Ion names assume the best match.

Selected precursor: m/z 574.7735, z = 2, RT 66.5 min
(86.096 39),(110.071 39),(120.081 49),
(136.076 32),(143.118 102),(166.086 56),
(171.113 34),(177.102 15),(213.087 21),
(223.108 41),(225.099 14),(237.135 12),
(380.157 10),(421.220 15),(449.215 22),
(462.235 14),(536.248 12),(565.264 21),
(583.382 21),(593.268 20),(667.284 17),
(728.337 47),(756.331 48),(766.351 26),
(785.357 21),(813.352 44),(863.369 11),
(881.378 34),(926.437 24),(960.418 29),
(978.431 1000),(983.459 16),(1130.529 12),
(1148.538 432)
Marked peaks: y1 +F (166.086); y2 +G (223.108); y6 (667.284); y7 +V (766.351); y8 +D (881.378); y9 +P (978.431); b2 +GL (171.113); b9 (926.437); b10 +G (983.459); y8-H2O (863.369); y9-H2O (960.418); a2 (143.118); precursor (1148.538); int(PD) (213.087); int(HS) (225.099); int(VH) (237.135); int(PDVH) (449.215); int(PDVHS) (536.248); int(PDVHSG) (593.268); imm(L/I) (86.096); imm(H) (110.071); imm(F) (120.081); imm(Y) (136.076)
Peptide: GLPDVHSGYGF
Reliability: 0.99
Next best: none in contention
PTMs: none
Monoisotopic mass: 1147.5298 Da
Precursor error: +2.3 ppm
Backbone bonds with an ion: 6 of 10
Order taken from the database: G1-L2, H6-Y9

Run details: The sample derives from Homo sapiens. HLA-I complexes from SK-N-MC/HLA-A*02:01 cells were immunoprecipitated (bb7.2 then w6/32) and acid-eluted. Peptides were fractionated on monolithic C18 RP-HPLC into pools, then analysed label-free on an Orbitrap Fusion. The sample: run type: fraction series; strain: SK-N-MC expressing HLA-A*02:01; material: cells; health: Ewing sarcoma; treatment: untreated; extract: HLA class I peptides (bb7.2 immunoprecipitation); fraction: 1. No digest: the peptides were measured without adding a protease. Instrument = Orbitrap Fusion.